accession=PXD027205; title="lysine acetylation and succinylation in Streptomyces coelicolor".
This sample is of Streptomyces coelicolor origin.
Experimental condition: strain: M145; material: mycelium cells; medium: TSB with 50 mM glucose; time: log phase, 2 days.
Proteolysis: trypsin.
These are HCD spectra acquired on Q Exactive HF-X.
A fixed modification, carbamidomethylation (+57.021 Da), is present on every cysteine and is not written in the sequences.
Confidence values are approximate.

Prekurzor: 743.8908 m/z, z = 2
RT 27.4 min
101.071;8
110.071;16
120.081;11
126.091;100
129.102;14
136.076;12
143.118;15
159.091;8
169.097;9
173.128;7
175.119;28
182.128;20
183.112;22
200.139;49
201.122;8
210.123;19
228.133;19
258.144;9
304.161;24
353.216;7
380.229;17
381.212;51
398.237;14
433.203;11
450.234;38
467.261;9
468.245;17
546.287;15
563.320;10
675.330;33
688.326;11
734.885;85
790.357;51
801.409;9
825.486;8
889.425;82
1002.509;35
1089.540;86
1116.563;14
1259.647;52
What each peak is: y1 at 175.119; y2 at 304.161; y3 at 433.203; y4 at 546.287; y5 at 675.330; y6 at 790.357; y7 at 889.425; y8 at 1002.509; y9 at 1089.540; y10 at 1259.647; b2 at 228.133; b3 at 398.237; b2-H2O at 210.123; b3-H2O at 380.229; b3-NH3 at 381.212; b4-H2O at 467.261; b4-NH3 at 468.245; a1 at 101.071; a2 at 200.139; precursor-H2O++ at 734.885; SI-CO internal at 173.128; SI-H2O internal at 183.112; SI internal at 201.122; K(ac)S internal at 258.144; Imm-K(ac)-NH3 at 126.091; Imm-K(ac) at 143.118
Candidates:
#1 QVK(ac)SIVDEIEER (confident, 99%)
Calculated mass: 1485.7675 Da; Bonds covered: 10 of 11; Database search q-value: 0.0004; Protein: Ribosomal silencing factor RsfS (rsfS, Q9RDK9); Location: 51-62; Protein's organism: Streptomyces coelicolor